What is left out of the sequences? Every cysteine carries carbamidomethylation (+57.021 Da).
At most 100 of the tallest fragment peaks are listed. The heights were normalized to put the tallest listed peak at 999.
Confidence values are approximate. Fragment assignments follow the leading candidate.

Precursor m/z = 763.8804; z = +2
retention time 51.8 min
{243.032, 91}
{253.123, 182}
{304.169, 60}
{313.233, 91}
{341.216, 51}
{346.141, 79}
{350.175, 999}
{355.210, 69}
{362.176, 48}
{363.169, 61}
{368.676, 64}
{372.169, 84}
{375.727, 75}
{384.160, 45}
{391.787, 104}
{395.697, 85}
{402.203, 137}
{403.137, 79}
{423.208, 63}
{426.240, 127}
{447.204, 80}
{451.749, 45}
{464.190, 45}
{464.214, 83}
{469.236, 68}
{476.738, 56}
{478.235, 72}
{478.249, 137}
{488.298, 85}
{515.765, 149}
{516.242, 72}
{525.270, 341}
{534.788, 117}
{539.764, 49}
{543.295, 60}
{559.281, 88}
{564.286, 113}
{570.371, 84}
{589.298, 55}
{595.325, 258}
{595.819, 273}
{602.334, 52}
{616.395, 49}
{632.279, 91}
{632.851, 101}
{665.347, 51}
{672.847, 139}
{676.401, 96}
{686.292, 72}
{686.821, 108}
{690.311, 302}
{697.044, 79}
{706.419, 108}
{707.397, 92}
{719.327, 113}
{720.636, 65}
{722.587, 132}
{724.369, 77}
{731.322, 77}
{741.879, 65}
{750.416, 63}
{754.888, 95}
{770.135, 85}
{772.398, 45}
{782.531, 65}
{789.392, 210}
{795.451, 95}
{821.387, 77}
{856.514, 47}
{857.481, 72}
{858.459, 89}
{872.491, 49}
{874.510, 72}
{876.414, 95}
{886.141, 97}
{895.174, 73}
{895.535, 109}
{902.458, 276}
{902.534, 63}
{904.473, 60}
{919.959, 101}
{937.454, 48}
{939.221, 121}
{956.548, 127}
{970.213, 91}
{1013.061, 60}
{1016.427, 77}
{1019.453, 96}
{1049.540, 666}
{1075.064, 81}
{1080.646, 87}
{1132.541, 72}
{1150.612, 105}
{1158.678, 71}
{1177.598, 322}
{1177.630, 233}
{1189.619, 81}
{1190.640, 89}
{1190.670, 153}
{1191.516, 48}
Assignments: 253.123: y2 +SF; 350.175: y3 +P; 478.235: y4 +Q; 464.214: b3 +FRC; 690.311: b5 +PE; 789.392: b6 +V; 902.458: b7 +L; 1049.540: b8 +F; 525.270: b8²⁺; 1177.598: b9 +Q; 589.298: b9²⁺; 754.888: p-H2O²⁺
ID: FRCPEVLFQPSF [firm, 99%]
Mods: only the fixed ones
Chemical formula: C72H103N17O18S
Calculated monoisotopic mass: 1525.7388 Da
Precursor mass error: +4.9 ppm
Intensity explained: 32%
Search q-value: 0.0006
Termini: one end was not made by the enzyme

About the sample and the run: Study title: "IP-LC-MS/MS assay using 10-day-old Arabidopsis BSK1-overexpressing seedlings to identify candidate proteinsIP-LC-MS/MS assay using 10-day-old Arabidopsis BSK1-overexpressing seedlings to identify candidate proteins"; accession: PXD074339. Sample source (organism): Arabidopsis thaliana. Conditions of this sample: material: seedlings; time: 10 days; extract: anti-GFP immunoprecipitation. Proteolysis: trypsin. MS instrument: timsTOF Pro | fragmentation: CID.